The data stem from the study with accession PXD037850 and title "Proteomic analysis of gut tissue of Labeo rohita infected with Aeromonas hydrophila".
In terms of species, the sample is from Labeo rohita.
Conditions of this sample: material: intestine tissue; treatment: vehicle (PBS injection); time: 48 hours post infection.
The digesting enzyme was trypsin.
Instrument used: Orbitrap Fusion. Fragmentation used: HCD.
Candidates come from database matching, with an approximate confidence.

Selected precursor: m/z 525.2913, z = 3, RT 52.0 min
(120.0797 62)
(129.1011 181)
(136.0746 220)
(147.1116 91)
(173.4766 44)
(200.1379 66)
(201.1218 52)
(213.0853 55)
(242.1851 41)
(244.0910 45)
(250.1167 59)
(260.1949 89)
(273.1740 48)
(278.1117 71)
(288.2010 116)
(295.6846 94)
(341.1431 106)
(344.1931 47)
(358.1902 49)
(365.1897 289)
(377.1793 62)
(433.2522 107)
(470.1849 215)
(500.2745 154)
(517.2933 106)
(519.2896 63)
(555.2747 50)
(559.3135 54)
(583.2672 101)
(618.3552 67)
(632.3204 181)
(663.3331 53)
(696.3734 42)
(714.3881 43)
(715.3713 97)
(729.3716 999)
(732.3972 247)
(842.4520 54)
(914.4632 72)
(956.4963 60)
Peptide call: LKNYVNLPDQELK (very high, 99%)
Formula: C71H116N18O22
Theoretical neutral mass: 1572.8512 Da
Precursor mass error: +0.6 ppm
Matched intensity: 76%
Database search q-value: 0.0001
Protein match: Collagen alpha-3(VI) chain-like protein (ROHU_018803, A0A498NB91)
Location: 811-823
Order taken from the database: L1-K2, N3-Y4, Q10-E11
Ions assigned: y1 at 147.11; y2 at 260.19; y4 at 517.29; y5 at 632.32; y6 at 729.37; y6^2 at 365.19; y7 at 842.45; y8 at 956.50; b2 at 242.19; b4 at 519.29; b5 at 618.36; b6 at 732.40; y1-H2O at 129.10; b6-NH3 at 715.37; b6-NH3^2 at 358.19; internal PD at 213.09; internal DQ at 244.09; internal NY-CO at 250.12; internal NY at 278.11; internal PDQ at 341.14; internal NYV at 377.18; internal PDQE at 470.18; internal PDQEL at 583.27; imm. Y at 136.07